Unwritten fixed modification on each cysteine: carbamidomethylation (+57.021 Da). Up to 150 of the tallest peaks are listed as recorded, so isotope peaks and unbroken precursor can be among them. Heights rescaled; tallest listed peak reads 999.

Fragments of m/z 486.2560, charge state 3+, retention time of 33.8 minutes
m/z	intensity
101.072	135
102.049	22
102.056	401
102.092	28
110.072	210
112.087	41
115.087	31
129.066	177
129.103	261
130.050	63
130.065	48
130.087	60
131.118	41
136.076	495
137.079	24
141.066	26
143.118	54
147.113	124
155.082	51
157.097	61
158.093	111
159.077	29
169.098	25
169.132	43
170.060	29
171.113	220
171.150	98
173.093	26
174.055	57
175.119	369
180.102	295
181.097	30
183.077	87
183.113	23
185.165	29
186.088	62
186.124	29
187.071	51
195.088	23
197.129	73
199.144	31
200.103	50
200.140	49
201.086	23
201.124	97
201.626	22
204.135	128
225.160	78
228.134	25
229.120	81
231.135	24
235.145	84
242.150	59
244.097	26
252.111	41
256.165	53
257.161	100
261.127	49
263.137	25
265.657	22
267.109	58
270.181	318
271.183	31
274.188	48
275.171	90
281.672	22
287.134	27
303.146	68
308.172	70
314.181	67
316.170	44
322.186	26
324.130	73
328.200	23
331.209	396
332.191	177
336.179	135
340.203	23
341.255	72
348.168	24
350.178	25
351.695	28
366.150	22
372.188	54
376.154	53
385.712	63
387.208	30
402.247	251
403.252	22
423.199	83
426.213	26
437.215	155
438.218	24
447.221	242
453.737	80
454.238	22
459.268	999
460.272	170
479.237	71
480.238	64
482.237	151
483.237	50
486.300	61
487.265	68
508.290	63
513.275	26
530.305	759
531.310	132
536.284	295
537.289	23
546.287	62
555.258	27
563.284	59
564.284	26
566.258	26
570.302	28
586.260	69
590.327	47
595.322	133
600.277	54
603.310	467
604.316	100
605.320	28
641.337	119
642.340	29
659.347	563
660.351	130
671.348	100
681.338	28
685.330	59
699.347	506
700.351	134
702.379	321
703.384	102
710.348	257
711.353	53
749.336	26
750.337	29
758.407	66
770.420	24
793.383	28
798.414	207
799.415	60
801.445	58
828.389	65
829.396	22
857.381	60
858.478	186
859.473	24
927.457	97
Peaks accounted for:
- 175.119: y1
- 274.188: y2
- 331.209: y3
- 402.247: y4
- 459.268: y5
- 530.305: y6
- 265.657: y6++
- 659.347: y7
- 171.113: b2
- 308.172: b3
- 437.215: b4
- 536.284: b5
- 699.347: b6
- 350.178: b6++
- 798.414: b7
- 927.457: b8
- 158.093: y1-NH3
- 257.161: y2-NH3
- 314.181: y3-NH3
- 513.275: y6-NH3
- 641.337: y7-H2O
- 681.338: b6-H2O
- 143.118: a2
- 508.290: a5
- 671.348: a6
- 770.420: a7
- 101.072: internal AG-CO
- 129.066: internal AG
- 129.103: internal GV-CO
- 157.097: internal GV
- 173.093: internal EA-CO
- 183.077: internal EA-H2O
- 186.088: internal GAG
- 195.088: internal GH
- 200.103: internal AGA
- 201.086: internal EA
- 201.124: internal EV-CO
- 228.134: internal AGV
- 229.120: internal EV
- 235.145: internal VY-CO
- 263.137: internal VY
- 267.109: internal HE
- 324.130: internal GHE
- 423.199: internal GHEV
- 102.056: imm(E)
- 110.072: imm(H)
- 112.087: imm(R-NH3)
- 136.076: imm(Y)
- 137.079: imm(Y) isotope
- 403.252: y4 isotope
- 438.218: b4 isotope
- 460.272: y5 isotope
- 531.310: y6 isotope
- 537.289: b5 isotope
- 642.340: y7-H2O isotope
- 660.351: y7 isotope
- 700.351: b6 isotope
- 799.415: b7 isotope
Proposed peptide: LGHEVYVEAGAGVR
Estimated confidence: very high
Chemical formula: C64H101N19O20
Precursor mass error: -0.6 ppm
Matched intensity: 58%
Bonds covered: 12 of 13

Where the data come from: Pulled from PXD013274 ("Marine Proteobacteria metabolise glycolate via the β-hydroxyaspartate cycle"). Organism: Paracoccus denitrificans PD1222. Experimental condition: strain: PD1222; material: cells; time: mid-exponential phase; extract: SDS lysate, tryptic peptides (SP3). Protease for the digest: trypsin. The mass spectrometer was Q Exactive.